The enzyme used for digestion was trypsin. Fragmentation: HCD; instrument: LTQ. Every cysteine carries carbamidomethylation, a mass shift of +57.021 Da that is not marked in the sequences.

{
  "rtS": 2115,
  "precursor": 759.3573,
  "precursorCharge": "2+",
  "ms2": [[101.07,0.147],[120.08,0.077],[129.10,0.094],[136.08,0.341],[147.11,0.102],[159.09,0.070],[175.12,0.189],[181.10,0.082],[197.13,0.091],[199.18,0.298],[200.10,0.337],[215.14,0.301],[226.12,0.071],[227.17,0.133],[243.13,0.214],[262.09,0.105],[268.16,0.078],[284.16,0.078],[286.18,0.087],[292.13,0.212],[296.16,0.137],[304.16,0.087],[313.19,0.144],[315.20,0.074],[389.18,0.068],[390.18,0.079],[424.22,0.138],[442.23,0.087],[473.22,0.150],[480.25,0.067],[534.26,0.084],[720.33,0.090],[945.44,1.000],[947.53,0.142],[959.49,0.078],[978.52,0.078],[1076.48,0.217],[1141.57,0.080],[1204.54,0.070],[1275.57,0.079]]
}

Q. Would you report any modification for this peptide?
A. None to report.

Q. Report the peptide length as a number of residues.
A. A total of 12 residues.

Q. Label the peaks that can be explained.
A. [(945.44, "y7"), (200.10, "internal AQ"), (215.14, "a2"), (1076.48, "y8"), (243.13, "b2"), (175.12, "y1"), (473.22, "y7++"), (101.07, "immonium Q"), (313.19, "internal LAQ"), (424.22, "b4-H2O"), (296.16, "b3-H2O"), (720.33, "y5"), (442.23, "b4"), (286.18, "a3"), (304.16, "y2"), (534.26, "y4"), (1275.57, "y10"), (226.12, "internal PQ"), (159.09, "immonium W"), (1204.54, "y9")]

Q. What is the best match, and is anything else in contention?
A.
* ELAQMPQWTEER (99%)

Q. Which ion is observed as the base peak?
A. At m/z 945.44: y7, corresponding to the last 7 residues (PQWTEER), charge 1+.

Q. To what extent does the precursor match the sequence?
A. The calculated m/z equals 759.3563; accordingly, the error equals +1.3 ppm.

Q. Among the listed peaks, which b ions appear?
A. b2 and b4.

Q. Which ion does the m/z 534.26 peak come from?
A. The peak at m/z 534.26 comes from y4, that is, the last 4 residues (TEER), charge 1+.